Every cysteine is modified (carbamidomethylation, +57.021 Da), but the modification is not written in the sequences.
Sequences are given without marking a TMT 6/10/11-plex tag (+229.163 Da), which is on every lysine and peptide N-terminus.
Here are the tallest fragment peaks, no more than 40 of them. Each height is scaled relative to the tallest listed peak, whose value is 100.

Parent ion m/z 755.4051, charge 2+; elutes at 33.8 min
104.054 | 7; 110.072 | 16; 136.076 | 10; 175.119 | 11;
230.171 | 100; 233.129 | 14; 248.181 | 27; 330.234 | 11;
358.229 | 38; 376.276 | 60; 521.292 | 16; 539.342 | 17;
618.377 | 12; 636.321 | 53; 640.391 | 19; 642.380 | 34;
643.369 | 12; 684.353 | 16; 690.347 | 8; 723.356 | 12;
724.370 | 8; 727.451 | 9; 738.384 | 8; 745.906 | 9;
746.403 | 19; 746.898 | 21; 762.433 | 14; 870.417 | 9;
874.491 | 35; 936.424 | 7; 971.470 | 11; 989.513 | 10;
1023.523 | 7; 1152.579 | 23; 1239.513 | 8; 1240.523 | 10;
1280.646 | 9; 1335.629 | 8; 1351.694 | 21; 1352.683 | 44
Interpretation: QYDSFTYK
Posterior probability: 99%
Other contenders: none close
Modifications: only the fixed ones | Mass error: +2.6 ppm | Bonds covered: 7 of 7 | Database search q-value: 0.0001 | Source protein: Transmembrane emp24 domain-containing protein 3 (Tmed3, Q6AY25)
Fragment assignments: imm(Y) = 136.076; intact tag = 230.171; a1 = 330.234; b1 = 358.229; y1 = 376.276; b2 = 521.292; y2 = 539.342; b3 = 636.321; y3 = 640.391; b4 = 723.356; p-H2O^2 = 746.403; p-NH3^2 = 746.898; b5 = 870.417; y5 = 874.491; b6 = 971.470; y6 = 989.513; y7 = 1152.579

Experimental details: Sample from Rattus norvegicus. Experimental condition: material: adenohypophysis; multiplexed conditions: negative control and GnRH (gonadorelin) treated. Digestion of the proteins employed trypsin. The instrument was Q Exactive HF, and the fragmentation method was HCD.